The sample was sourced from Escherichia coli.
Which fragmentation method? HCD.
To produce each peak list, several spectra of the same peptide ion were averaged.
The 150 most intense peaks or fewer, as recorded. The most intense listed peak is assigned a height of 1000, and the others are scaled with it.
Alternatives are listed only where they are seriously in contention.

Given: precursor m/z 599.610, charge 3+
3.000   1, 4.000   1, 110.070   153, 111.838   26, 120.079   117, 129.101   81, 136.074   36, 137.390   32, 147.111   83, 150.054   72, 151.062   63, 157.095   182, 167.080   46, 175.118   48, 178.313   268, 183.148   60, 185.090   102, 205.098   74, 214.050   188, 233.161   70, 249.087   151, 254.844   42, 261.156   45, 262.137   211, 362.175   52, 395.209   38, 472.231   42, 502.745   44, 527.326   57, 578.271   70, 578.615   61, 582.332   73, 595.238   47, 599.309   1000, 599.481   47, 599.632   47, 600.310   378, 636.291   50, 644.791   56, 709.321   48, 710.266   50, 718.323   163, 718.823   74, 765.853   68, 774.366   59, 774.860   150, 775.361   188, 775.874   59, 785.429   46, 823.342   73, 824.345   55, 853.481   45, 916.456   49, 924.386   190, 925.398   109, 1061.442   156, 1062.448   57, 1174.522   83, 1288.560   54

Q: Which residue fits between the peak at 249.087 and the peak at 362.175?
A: It works out to 113.088, which fits leucine or isoleucine (L/I) (residue mass 113.084).

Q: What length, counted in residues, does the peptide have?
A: Residues: 14.

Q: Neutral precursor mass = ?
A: Take the m/z, subtract 1.00728, multiply what remains by 3, and you get 1795.808 Da.

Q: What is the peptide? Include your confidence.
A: TM(+15.99)LFNIHTLDW(+31.99)DDK (almost certain)

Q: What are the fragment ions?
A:
m/z 262.137: y2
m/z 924.386: y7
m/z 775.361: y12(2+) M+1
m/z 718.323: y11(2+)
m/z 1061.442: y8
m/z 110.070: imm(H)
m/z 249.087: b2
m/z 774.860: y12(2+)
m/z 120.079: imm(F)
m/z 925.398: y7 M+1
m/z 185.090: b2-CH4SO
m/z 147.111: y1
m/z 1174.522: y9
m/z 129.101: y1-H2O
m/z 718.823: y11(2+) M+1
m/z 823.342: y6
m/z 233.161: LF-CO internal
m/z 578.271: p-CH4SO(3+)
m/z 765.853: y12-H2O(2+)
m/z 578.615: p-CH4SO(3+) M+1
m/z 775.874: y12(2+) M+2
m/z 1062.448: y8 M+1
m/z 644.791: y10(2+)
m/z 824.345: y6 M+1
m/z 1288.560: y10
m/z 362.175: b3
m/z 710.266: y5
m/z 709.321: y11-H2O(2+)
m/z 595.238: y4
m/z 261.156: LF internal

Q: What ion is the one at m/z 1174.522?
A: What appears at m/z 1174.522 is y9, namely the last 9 residues (IHTLDWDDK), charge 1+.